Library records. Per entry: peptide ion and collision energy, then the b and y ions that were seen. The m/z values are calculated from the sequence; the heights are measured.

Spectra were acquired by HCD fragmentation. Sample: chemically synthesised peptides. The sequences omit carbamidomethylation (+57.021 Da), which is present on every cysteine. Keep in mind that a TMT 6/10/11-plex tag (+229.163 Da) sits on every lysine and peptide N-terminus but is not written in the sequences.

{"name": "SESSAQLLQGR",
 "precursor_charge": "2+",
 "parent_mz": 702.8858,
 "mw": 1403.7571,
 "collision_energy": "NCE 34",
 "peak_list": [[175.119,60,"y1"],[232.140,26,"y2"],[317.202,43,"b1"],[360.199,22,"y3"],[446.245,61,"b2"],[473.283,18,"y4"],[533.277,19,"b3"],[586.367,14,"y5"],[620.309,31,"b4"],[691.346,42,"b5"],[714.426,10,"y6"],[785.463,12,"y7"],[819.405,100,"b6"],[872.495,15,"y8"],[932.489,54,"b7"],[959.527,33,"y9"],[1045.573,25,"b8"],[1088.569,13,"y10"],[1173.631,6,"b9"]]}

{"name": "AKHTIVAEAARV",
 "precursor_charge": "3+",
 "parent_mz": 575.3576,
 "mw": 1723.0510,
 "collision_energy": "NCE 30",
 "peak_list": [[118.086,7,"y1"],[329.736,28,"b2++"],[398.266,53,"b3++"],[416.262,39,"y4"],[448.790,86,"b4++"],[505.332,100,"b5++"],[545.304,13,"y5"],[554.866,62,"b6++"],[590.384,26,"b7++"],[616.341,43,"y6"],[654.906,78,"b8++"],[690.424,28,"b9++"],[712.433,18,"y11++"],[715.410,54,"y7"],[725.943,21,"b10++"],[828.494,35,"y8"],[929.541,23,"y9"],[1066.600,9,"y10"]]}

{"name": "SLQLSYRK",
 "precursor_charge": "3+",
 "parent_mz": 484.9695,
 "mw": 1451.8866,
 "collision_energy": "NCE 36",
 "peak_list": [[266.692,4,"y2++"],[317.202,21,"b1"],[348.224,10,"y3++"],[376.276,71,"y1"],[391.740,4,"y4++"],[430.286,48,"b2"],[448.282,8,"y5++"],[512.311,10,"y6++"],[539.316,18,"b7++"],[558.345,100,"b3"],[568.853,20,"y7++"],[671.429,30,"b4"],[695.440,2,"y3"],[758.461,26,"b5"],[782.472,7,"y4"],[895.556,5,"y5"],[921.524,6,"b6"],[1023.615,2,"y6"]]}

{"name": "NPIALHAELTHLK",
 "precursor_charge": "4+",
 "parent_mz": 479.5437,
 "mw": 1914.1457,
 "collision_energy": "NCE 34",
 "peak_list": [[313.713,30,"y3++"],[344.213,74,"b1"],[364.237,17,"y4++"],[376.276,100,"y1"],[393.235,53,"y8+++"],[420.779,9,"y5++"],[430.929,8,"y9+++"],[438.269,25,"b6++"],[441.266,9,"b2"],[454.608,3,"y10+++"],[473.787,21,"b7++"],[476.272,11,"b11+++"],[485.300,14,"y6++"],[489.360,97,"y2"],[513.966,3,"b12+++"],[520.819,59,"y7++"],[524.654,4,"y12+++"],[538.309,47,"b8++"],[554.350,12,"b3"],[589.348,63,"y8++"],[594.851,28,"b9++"],[625.387,68,"b4"],[626.419,34,"y3"],[645.374,20,"b10++"],[645.890,26,"y9++"],[681.409,26,"y10++"],[738.471,40,"b5"],[840.550,4,"y5"],[969.593,5,"y6"]]}

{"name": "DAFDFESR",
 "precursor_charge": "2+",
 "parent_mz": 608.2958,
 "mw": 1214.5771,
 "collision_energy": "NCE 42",
 "peak_list": [[175.119,43,"y1"],[262.151,83,"y2"],[345.197,38,"b1"],[391.194,4,"y3"],[416.234,29,"b2"],[538.262,52,"y4"],[563.303,19,"b3"],[653.289,4,"y5"],[678.330,100,"b4"],[800.357,3,"y6"],[825.398,13,"b5"],[871.394,23,"y7"],[954.441,6,"b6"]]}